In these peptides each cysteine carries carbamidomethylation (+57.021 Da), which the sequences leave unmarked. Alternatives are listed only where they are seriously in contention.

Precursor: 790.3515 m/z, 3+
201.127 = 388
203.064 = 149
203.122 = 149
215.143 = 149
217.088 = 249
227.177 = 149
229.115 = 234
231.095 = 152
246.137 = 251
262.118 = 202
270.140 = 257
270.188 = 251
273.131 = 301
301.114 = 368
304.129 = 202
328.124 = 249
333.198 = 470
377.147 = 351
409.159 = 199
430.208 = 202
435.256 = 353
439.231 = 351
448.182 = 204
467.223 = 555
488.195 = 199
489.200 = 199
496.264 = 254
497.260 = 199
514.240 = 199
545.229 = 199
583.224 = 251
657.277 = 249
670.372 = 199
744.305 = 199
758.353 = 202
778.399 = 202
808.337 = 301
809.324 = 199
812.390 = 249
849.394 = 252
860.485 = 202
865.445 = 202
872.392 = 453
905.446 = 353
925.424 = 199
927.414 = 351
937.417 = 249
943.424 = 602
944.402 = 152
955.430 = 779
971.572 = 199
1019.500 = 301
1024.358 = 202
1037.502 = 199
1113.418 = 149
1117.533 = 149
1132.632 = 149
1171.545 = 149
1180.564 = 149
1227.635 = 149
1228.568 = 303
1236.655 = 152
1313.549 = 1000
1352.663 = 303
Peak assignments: 333.20 (y2 +WK); 496.26 (y3 +Y); 758.35 (y5 +DF); 872.39 (y6 +N); 943.42 (y7 +A); 1171.55 (y9 +DI); 1228.57 (y10 +G); 201.13 (b2 +SI); 467.22 (b4 +EH); 808.34 (b7 +PDE); 955.43 (b8 +F); 1313.55 (b11 +WGD); 657.28 (b11^2); 937.42 (b16^2); 925.42 (y7-18); 439.23 (a4); 301.11 (int AND); 377.15 (int NDF); 448.18 (int ANDF); 489.20 (int PDEF)
Candidates:
* SIEHPDEFWGDIANDFYWK 0.99
Modifications: none; Molecular formula: C112H145N25O33; Theoretical neutral mass: 2368.0437 Da; Share of listed intensity explained: 45%; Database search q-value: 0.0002; Order taken from the database: S1-I2, E3-H4, P5-E7, D15-F16, W18-K19

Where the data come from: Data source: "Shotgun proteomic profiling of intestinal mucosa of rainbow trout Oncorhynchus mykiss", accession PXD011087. The sample was prepared from Oncorhynchus mykiss. Rainbow trout were bath-exposed to Yersinia ruckeri biotype 1 (CSF007-82) or biotype 2 (A7959-11), or mock-exposed to sterile broth, and the posterior intestinal mucosa was sampled to profile proteome changes. Pools of three fish form three biological replicates per group; these runs are the information-dependent acquisition runs at 3 days post exposure. Conditions of this sample: material: posterior intestinal mucosa; treatment: Yersinia ruckeri biotype 2 (A7959-11) bath exposure; time: 3 days post exposure; extract: FASP tryptic digest. The digesting enzyme was trypsin. Recorded on TripleTOF 5600.